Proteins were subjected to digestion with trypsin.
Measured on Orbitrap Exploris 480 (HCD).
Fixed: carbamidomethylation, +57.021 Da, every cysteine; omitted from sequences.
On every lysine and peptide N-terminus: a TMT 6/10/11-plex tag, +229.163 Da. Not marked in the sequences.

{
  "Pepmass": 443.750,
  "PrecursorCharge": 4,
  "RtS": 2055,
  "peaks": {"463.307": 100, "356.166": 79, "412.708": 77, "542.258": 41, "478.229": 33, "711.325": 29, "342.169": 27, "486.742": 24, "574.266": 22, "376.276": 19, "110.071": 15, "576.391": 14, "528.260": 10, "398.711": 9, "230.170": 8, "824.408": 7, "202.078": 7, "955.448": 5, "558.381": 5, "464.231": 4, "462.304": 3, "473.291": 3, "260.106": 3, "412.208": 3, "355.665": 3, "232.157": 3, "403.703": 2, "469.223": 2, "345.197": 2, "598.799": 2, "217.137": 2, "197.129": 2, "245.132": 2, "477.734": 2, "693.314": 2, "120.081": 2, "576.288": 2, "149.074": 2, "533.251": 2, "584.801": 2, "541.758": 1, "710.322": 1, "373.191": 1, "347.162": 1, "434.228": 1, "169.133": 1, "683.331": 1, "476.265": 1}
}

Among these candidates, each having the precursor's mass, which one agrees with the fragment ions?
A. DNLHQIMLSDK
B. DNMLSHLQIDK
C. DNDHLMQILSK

C, sequence DNDHLMQILSK. Number of matched b and y ions: 2 for A, 4 for B and 14 for C.

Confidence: 99%
Fragment assignments:
Imm-H 110.071
int(LM-CO) 217.137
tag ion 230.170
y2++ 232.157
int(LM) 245.132
int(MQ) 260.106
b1 345.197
b4-H2O++ 347.162
b4++ 356.166
int(LMQ) 373.191
y1 376.276
b5-H2O++ 403.703
b5++ 412.708
y2 463.307
b6-H2O++ 469.223
b6++ 478.229
b7-H2O++ 533.251
b7++ 542.258
y3-H2O 558.381
b3 574.266
y3 576.391
b8++ 598.799
a4 683.331
b4-H2O 693.314
b4 711.325
b5 824.408
b6 955.448